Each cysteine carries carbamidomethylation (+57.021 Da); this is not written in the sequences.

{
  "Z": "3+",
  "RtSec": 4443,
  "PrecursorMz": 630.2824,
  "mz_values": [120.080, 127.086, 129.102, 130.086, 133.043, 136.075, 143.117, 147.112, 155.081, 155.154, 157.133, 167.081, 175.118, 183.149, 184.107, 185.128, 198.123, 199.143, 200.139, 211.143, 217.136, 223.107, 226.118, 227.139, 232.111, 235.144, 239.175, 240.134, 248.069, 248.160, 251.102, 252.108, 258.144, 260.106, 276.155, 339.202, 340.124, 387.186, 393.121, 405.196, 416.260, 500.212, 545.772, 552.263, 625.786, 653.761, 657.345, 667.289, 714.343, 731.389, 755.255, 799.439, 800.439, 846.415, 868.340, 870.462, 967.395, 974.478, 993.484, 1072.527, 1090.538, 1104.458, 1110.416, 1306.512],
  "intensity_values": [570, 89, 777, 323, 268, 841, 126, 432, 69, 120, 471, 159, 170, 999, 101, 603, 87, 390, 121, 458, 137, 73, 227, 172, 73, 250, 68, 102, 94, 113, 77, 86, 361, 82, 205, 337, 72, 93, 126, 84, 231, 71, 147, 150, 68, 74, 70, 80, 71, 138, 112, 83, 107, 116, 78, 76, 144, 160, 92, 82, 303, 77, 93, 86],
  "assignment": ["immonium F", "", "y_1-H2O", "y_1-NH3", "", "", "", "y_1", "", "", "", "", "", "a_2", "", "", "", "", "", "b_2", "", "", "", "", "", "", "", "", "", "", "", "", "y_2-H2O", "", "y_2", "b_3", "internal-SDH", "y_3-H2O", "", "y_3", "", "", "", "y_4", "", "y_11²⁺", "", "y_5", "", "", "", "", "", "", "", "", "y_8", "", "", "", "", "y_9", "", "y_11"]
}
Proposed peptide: (+26)-LAQMISDHNDADFEEK (good)
Modifications: an acetaldehyde adduct on the N-terminus | Calculated monoisotopic mass: 1887.8309 Da | Error: -2.9 ppm | Intensity explained: 42% | Bond coverage: 10 of 15 | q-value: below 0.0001 | From protein: Ubiquitin-associated protein 2-like (UBAP2L, Q14157) | Protein's organism: Homo sapiens | Neutral mass: 1887.825 Da | Order taken from the database: L1-A2, M4-I5, S6-D7, N9-A11

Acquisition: The biological source of the sample is Homo sapiens. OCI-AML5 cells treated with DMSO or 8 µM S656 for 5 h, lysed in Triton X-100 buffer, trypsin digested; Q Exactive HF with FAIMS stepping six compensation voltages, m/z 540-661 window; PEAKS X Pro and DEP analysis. The sample: strain: OCI-AML5; material: cells. The proteins had been digested by trypsin. Fragmentation by HCD; spectra measured on Q Exactive HF.